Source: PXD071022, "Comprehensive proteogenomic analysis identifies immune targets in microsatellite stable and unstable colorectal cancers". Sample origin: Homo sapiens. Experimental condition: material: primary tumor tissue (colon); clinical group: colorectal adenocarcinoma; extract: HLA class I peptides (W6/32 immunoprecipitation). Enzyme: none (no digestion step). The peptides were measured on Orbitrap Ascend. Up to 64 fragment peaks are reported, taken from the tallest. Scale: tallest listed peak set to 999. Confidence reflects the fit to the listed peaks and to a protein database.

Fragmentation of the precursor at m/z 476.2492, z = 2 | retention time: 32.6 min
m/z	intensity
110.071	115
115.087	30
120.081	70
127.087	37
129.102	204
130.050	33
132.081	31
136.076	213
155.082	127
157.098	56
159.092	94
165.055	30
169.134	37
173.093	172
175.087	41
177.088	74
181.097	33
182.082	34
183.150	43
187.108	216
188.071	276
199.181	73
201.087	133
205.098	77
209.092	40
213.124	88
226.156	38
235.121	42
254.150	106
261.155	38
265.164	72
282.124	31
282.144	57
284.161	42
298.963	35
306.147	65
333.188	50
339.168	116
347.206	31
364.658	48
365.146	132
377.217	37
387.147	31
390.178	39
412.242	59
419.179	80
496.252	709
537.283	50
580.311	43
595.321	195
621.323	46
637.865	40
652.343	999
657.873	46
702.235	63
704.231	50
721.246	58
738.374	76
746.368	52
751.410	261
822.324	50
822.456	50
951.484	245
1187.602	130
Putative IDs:
1. EAVGVYRSA - 99%
Modified residues: none; Theoretical neutral mass: 950.4821 Da; Explained intensity: 49%; Bonds covered: 7 of 8; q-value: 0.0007; Species: Homo sapiens; Observed mass: 950.484 Da
Annotation:
110.071	115	none
115.087	30	none
120.081	70	none
127.087	37	none
129.102	204	internal VG-CO
130.050	33	none
132.081	31	none
136.076	213	Y immonium
155.082	127	none
157.098	56	internal VG
159.092	94	none
165.055	30	none
169.134	37	none
173.093	172	a(2)
175.087	41	none
177.088	74	y(2)
181.097	33	none
182.082	34	none
183.150	43	none
187.108	216	none
188.071	276	none
199.181	73	none
201.087	133	b(2)
205.098	77	none
209.092	40	none
213.124	88	none
226.156	38	none
235.121	42	none
254.150	106	none
261.155	38	none
265.164	72	none
282.124	31	none
282.144	57	b(3)-H2O
284.161	42	none
298.963	35	none
306.147	65	none
333.188	50	y(3)
339.168	116	b(4)-H2O
347.206	31	none
364.658	48	none
365.146	132	none
377.217	37	none
387.147	31	none
390.178	39	none
412.242	59	none
419.179	80	none
496.252	709	y(4)
537.283	50	none
580.311	43	none
595.321	195	y(5)
621.323	46	none
637.865	40	none
652.343	999	y(6)
657.873	46	none
702.235	63	none
704.231	50	none
721.246	58	none
738.374	76	none
746.368	52	none
751.410	261	y(7)
822.324	50	none
822.456	50	y(8)
951.484	245	none
1187.602	130	none